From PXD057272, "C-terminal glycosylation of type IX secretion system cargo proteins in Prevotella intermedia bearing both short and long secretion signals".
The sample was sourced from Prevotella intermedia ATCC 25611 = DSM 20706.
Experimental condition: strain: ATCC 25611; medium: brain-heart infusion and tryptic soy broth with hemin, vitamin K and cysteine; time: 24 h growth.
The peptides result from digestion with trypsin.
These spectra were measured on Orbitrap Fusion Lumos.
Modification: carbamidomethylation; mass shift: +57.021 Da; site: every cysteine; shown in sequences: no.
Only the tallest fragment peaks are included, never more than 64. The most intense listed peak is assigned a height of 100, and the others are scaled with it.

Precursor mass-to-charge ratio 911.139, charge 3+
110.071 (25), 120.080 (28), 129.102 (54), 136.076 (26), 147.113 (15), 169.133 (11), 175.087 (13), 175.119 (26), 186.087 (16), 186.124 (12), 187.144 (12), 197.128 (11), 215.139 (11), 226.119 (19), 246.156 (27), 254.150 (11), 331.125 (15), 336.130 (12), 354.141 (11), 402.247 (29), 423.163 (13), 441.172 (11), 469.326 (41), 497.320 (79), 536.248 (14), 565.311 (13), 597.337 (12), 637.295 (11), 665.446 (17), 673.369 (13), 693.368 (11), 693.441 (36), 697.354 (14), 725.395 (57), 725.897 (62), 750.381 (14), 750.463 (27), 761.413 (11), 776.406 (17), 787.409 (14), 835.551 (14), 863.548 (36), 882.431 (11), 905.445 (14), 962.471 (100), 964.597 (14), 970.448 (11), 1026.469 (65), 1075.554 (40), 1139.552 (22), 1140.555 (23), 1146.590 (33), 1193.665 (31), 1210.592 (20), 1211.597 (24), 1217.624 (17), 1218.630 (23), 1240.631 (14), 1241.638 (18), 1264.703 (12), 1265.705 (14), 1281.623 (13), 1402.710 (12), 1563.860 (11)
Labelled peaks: 175.12 is y1, 246.16 is y2, 402.25 is y4, 565.31 is y5, 693.37 is y6, 1026.47 is y9, 1139.55 is y10, 1210.59 is y11, 1281.62 is y12, 497.32 is b4, 693.44 is b6, 750.46 is b7, 863.55 is b8, 964.60 is b9, 1193.67 is b11, 597.34 is b11 2+, 1264.70 is b12, 725.40 is b14 2+, 776.41 is y7-CH4SO, 905.45 is y8-CH4SO, 962.47 is y9-CH4SO, 1075.55 is y10-CH4SO, 1146.59 is y11-CH4SO, 1217.62 is y12-CH4SO, 1402.71 is y14-CH4SO, 469.33 is a4, 665.45 is a6, 835.55 is a8, 254.15 is int. PVG, 331.13 is int. TND, 136.08 is immonium Y, 725.90 is b14 2+ M+1, 1140.56 is y10 M+1, 1211.60 is y11 M+1, 1218.63 is y12-CH4SO M+1, 1265.71 is b12 M+1
Interpretation: RLNIPVGLTNDANAAAIGEM[Oxidation]QYGVAR at M+1, probable
PTMs: oxidation on M20
Chemical formula: C116H192N36O38S
Calculated mass: 2729.3919 Da
Bond coverage: 16 of 25
Precursor neutral mass: 2730.395 Da (M+1 peak)